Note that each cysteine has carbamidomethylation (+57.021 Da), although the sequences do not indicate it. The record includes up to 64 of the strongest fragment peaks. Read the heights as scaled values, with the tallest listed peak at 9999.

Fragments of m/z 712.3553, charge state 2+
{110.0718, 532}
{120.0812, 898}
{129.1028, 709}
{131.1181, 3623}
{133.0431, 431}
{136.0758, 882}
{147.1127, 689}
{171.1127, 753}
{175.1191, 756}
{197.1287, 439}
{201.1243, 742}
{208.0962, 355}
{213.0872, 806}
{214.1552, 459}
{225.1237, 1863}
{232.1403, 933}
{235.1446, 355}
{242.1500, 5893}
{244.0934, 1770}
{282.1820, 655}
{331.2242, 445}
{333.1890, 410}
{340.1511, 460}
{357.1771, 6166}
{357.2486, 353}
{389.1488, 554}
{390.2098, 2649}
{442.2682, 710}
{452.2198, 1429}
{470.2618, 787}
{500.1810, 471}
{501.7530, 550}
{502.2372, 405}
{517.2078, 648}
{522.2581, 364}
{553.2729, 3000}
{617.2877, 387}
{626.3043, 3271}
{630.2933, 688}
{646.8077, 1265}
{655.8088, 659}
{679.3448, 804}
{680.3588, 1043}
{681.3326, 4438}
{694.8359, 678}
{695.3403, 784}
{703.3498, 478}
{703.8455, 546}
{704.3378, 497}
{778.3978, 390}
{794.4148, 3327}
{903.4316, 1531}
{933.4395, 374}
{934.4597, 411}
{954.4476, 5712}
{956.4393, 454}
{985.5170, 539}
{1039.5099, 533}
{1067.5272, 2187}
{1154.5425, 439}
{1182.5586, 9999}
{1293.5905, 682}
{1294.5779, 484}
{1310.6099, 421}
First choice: IQDLCIQYGTGR
Probability: 0.99
Calculated monoisotopic mass: 1422.6925 Da
Precursor mass error: +2.5 ppm
Backbone bonds with an ion: 11 of 11
From protein: Calcium-transporting ATPase (WBGene00275943, A0A2A6BBJ4)
Position in protein: 545-556
Organism: Pristionchus pacificus
Measured neutral mass: 1422.696 Da
Residues whose order the peaks leave open: none
Peak identities:
mz,ion
1182.56,y10+
357.18,b3+
242.15,b2+
954.45,y8+
681.33,y6+
794.41,y7+
553.27,y5+
390.21,y4+
1067.53,y9+
225.12,b2-NH3+
244.09,int QD
646.81,y11-H2O++
232.14,y2+
136.08,Y immonium
470.26,b4+
175.12,y1+
442.27,a4+
630.29,b5+
1293.59,y11-NH3+
655.81,y11++
517.21,int QDLC
389.15,int DLC
703.85,prec-NH3++
703.35,prec-H2O++
340.15,b3-NH3+
214.16,a2+
133.04,C(cam) immonium
1310.61,y11+
333.19,y3+
502.24,int DLCI

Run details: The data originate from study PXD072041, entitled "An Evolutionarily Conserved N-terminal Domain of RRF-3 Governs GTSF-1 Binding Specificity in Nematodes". Species in the dataset: Caenorhabditis briggsae and Pristionchus pacificus. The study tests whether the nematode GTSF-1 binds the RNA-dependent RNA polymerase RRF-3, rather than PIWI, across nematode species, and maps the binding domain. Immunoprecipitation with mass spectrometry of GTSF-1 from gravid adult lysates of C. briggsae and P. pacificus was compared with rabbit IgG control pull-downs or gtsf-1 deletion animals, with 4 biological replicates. Experimental condition: material: whole animals (gravid adults); genotype: wild type; treatment: IgG control (rabbit IgG); time: adult; extract: immunoprecipitation. Peptides were produced with trypsin as the protease. Fragmentation by HCD; spectra measured on Q Exactive Plus.